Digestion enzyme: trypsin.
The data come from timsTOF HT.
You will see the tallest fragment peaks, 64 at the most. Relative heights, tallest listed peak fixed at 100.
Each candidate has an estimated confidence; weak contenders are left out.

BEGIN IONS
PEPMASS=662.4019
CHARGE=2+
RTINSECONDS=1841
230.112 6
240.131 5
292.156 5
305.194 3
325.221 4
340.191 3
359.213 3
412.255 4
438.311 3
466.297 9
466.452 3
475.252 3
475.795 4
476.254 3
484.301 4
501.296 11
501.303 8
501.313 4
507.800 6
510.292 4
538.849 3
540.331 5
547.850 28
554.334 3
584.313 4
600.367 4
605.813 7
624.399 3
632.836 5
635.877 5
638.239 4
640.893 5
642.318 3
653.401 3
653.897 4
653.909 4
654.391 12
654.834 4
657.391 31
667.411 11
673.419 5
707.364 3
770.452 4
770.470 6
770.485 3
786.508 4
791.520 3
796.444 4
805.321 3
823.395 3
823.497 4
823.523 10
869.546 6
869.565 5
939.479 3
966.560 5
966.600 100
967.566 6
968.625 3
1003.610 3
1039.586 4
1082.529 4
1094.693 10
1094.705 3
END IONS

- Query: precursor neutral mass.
  Applying (m/z − 1.00728) × 2 yields 1322.789 Da.

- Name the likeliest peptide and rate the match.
  TQKPVIGVPVSAK (0.99)

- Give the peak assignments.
  230.112 = b(2); 325.221 = int. KPV; 412.255 = b(8)²⁺; 501.303 = y(5); 501.313 = b(10)-H2O²⁺; 538.849 = y(11)-H2O²⁺; 547.850 = y(11)²⁺; 554.334 = b(5); 600.367 = y(6); 653.401 = prec-H2O²⁺; 653.897 = prec-NH3²⁺; 657.391 = y(7); 667.411 = b(6); 770.470 = y(8); 823.497 = b(8); 869.546 = y(9); 966.600 = y(10); 1094.693 = y(11)

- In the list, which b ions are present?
  b2, b5, b6 and b8.